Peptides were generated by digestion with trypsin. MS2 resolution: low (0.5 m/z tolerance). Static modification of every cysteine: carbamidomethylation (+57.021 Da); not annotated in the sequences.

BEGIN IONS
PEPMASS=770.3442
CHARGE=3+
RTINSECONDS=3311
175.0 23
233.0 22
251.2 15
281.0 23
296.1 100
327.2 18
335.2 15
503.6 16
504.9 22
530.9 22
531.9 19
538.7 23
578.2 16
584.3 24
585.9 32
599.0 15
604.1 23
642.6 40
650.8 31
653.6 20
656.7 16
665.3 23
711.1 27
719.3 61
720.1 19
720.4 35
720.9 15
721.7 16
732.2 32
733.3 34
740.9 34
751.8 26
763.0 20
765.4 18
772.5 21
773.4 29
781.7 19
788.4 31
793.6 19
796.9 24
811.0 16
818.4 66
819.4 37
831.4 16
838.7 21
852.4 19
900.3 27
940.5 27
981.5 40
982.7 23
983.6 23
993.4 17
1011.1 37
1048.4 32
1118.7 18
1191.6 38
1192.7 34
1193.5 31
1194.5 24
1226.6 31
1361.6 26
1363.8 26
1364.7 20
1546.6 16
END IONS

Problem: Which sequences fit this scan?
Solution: CYPRNPCQDHYVLTSENR (99%)

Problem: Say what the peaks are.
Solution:
175.0  y1
296.1  a2
538.7  b8^2+
719.3  y6
788.4  b6
818.4  y7
819.4  y7 isotope
852.4  b13^2+
981.5  y8
982.7  y8 isotope
993.4  y16^2+
1011.1  b16^2+
1118.7  y9
1191.6  b9
1192.7  b9 isotope
1361.6  y11

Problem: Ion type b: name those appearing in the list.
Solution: b6, b8, b9, b13 and b16.

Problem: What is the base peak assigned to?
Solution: The peak at m/z 296.1 is assigned to a2, which represents the first 2 residues (CY), charge 1+, minus CO.

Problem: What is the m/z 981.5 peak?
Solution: The identity of the m/z 981.5 peak is y8: the last 8 residues (YVLTSENR), charge 1+.